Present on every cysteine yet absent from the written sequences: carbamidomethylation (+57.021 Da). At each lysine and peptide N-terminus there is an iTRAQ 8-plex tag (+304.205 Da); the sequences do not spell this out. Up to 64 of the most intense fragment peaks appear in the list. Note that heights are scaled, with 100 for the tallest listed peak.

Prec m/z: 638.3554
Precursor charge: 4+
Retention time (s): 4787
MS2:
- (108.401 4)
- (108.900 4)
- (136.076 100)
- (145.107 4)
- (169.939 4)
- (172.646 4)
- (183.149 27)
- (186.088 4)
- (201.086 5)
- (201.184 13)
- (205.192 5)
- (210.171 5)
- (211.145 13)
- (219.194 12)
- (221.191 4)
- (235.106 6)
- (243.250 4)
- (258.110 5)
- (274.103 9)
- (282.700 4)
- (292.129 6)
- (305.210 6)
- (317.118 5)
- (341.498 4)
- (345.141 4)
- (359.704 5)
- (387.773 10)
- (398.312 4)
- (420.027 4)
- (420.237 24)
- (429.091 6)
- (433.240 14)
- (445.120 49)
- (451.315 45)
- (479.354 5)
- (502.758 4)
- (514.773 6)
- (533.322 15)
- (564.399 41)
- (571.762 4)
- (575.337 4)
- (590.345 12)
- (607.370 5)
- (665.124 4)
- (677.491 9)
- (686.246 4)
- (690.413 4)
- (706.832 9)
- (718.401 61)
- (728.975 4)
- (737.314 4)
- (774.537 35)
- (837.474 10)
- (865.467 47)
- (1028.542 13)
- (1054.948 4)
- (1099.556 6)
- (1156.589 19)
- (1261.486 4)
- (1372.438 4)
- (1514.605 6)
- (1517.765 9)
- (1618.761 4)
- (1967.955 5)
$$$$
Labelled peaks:
m/z 136.076: imm(Y)
m/z 183.149: PI-CO internal
m/z 186.088: GQ internal
m/z 201.086: EA internal
m/z 211.145: PI internal
m/z 235.106: YA internal
m/z 258.110: GEA internal
m/z 274.103: SGE internal
m/z 282.700: y2²⁺
m/z 292.129: YAG internal
m/z 305.210: whole tag
m/z 345.141: SGEA internal
m/z 387.773: y4²⁺
m/z 420.237: b1
m/z 451.315: y1
m/z 533.322: b2
m/z 564.399: y2
m/z 590.345: b3
m/z 677.491: y3
m/z 690.413: a4
m/z 718.401: b4
m/z 774.537: y4
m/z 837.474: a5
m/z 865.467: b5
m/z 1028.542: b6
m/z 1099.556: b7
m/z 1156.589: b8
Possible sequences: {"DLGQFYAGLSGEAYPIIK": "99%"}
Theoretical neutral mass: 2549.3991 Da | Error: -2.6 ppm | Explained intensity: 69% | From protein: RCG25289 (Epm2aip1, A6I3J2) | Protein positions: 525-542 | Observed mass: 2549.392 Da

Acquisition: Biological source: Rattus rattus. Conditions of this sample: material: INS-1E insulinoma cells; strain: INS-1E. Proteins were digested with trypsin. Mass spectrometer: LTQ Orbitrap Velos. Fragmentation method: HCD.